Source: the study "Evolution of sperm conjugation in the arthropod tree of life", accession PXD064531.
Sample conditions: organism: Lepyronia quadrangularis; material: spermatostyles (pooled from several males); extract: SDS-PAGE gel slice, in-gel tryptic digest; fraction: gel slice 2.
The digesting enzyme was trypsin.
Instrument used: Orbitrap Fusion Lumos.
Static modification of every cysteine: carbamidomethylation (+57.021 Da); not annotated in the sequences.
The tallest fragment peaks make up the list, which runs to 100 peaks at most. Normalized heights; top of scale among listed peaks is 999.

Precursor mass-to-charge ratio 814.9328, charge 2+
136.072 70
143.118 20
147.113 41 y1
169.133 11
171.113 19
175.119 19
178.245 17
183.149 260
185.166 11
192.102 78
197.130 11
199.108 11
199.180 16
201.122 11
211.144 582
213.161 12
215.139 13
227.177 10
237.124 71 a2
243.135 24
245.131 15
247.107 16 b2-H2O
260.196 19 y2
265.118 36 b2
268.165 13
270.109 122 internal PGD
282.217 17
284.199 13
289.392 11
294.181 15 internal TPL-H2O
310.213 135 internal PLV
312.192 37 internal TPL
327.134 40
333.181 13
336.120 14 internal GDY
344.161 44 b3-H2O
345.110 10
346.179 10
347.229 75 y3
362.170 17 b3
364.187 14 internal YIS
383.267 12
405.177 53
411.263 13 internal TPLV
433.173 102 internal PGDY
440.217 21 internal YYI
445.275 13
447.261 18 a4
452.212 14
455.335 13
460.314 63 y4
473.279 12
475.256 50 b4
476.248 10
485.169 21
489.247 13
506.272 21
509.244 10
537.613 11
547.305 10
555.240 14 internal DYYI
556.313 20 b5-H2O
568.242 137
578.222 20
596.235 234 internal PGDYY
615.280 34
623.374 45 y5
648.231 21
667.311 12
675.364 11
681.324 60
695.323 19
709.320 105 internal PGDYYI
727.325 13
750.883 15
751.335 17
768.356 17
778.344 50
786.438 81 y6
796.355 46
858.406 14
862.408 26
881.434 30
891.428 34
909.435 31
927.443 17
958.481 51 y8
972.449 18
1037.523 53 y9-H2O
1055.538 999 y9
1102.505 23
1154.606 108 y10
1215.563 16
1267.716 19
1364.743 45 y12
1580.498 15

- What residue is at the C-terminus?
  Lysine, written K.

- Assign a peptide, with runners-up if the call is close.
  YTPLVPGDYYISLK
ID confidence: very strong

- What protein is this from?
  Filamin (g.36525, A0A1B6FZI9, Cuerna arida), residues 114 to 127.